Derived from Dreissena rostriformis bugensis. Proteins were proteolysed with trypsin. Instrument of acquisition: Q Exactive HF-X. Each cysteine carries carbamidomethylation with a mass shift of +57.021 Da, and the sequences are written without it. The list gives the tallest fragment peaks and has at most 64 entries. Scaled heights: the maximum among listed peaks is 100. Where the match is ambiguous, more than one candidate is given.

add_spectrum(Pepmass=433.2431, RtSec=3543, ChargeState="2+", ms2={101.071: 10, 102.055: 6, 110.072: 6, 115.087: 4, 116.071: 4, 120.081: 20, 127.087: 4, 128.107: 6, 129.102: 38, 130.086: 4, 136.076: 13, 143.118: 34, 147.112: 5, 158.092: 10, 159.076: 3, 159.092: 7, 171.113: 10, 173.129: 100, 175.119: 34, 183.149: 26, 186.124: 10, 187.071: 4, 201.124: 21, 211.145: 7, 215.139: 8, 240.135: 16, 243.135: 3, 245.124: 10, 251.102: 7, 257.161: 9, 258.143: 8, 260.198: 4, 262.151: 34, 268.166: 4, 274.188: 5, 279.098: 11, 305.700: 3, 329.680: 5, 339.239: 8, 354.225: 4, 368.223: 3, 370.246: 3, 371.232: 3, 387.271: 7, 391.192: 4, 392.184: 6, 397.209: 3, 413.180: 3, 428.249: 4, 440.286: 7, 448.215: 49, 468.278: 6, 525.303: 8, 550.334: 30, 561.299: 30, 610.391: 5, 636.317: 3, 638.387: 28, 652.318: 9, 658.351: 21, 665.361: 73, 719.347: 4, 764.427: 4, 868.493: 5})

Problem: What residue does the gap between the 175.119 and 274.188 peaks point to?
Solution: The spacing comes out at 99.069. That corresponds to valine (V), residue mass 99.068.

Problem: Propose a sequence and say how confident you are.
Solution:
  TVDYIVR, probability 0.99

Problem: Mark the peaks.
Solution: a2 at 173.129, y5 at 665.361, y1 at 175.119, y4 at 550.334, b2 at 201.124, immonium Y at 136.076, y1-NH3 at 158.092, y2-NH3 at 257.161, y3 at 387.271, DYI internal at 392.184, y2 at 274.188, y6 at 764.427, y3-NH3 at 370.246
Another precursor seems to contribute: GLEKPIPLGESR/3 at m/z 432.58, with b2 at 171.113, y2 at 262.151, y3 at 391.192, b4 at 428.249, y4 at 448.215, b5 at 525.303, y5 at 561.299, b6 at 638.387, y6 at 658.351, y8 at 868.493